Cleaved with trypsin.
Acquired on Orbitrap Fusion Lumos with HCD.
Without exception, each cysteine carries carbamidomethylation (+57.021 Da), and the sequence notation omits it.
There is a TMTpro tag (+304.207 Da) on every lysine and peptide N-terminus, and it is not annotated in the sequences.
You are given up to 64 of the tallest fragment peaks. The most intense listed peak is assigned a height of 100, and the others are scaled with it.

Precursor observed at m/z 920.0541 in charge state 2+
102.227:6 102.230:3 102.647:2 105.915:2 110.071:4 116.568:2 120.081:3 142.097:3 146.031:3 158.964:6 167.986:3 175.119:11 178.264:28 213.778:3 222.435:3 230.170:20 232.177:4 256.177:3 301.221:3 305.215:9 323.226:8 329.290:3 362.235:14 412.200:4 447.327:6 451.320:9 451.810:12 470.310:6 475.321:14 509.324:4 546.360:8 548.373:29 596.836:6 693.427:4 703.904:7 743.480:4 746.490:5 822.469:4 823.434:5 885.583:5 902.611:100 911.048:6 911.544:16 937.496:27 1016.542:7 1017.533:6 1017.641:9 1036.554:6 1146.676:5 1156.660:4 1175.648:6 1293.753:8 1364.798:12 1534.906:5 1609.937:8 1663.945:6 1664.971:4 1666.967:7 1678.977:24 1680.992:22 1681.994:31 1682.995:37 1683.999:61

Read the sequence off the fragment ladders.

A precursor at m/z 920.0541 with charge 2+ means a neutral mass of 1838.094 Da.

For the y series, read from the C-terminus and start from water plus a proton (19.018):
y1 451.320: +432.302 = K(+304.21)
y2 548.373: +97.053 = P
y 902.611: +354.238 = an unread stretch
y 1017.641: +115.030 = D
y 1146.676: +129.035 = E
y 1293.753: +147.077 = F
y 1364.798: +71.045 = A
From the final y ion to the full peptide (MH+): 474.30 = tentatively A + V, or G + L/I, after taking off the terminal +304.21, order unknown

Stepping through the b ions from the N-terminus, beginning from a proton (1.007):
b1 362.235: +361.228 = G with the terminal +304.21
b2 475.321: +113.086 = L/I
b3 546.360: +71.039 = A
b4 693.427: +147.067 = F
b5 822.469: +129.042 = E
b6 937.496: +115.027 = D
b7 1036.554: +99.058 = V

Between the cleavages of b 1036.554 and y 548.373, by the precursor mass: 255.18 = tentatively R + V, order unknown

The steps fix GLAFEDV[255.18 Da]PK, where a mass stands for residues that they leave open. L is written for L/I.

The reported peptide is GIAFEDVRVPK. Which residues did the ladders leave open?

Gap 255.18 -> RV (255.170)
Whole peptide: calculated 1838.091 Da, measured 1838.094.

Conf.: 99%
Matched peaks:
902.611,y5
548.373,y2
937.496,b6
911.544,p-NH3^2
362.235,b1
475.321,b2
451.810,y5^2
1364.798,y9
451.320,y1
305.215,tag ion
1017.641,y6
546.360,b3
1293.753,y8
911.048,p-H2O^2
596.836,b8^2
447.327,a2
1036.554,b7
1175.648,b8-NH3
885.583,y5-NH3
1146.676,y7
509.324,y6^2
822.469,b5
693.427,b4
256.177,int(VR)
120.081,immonium F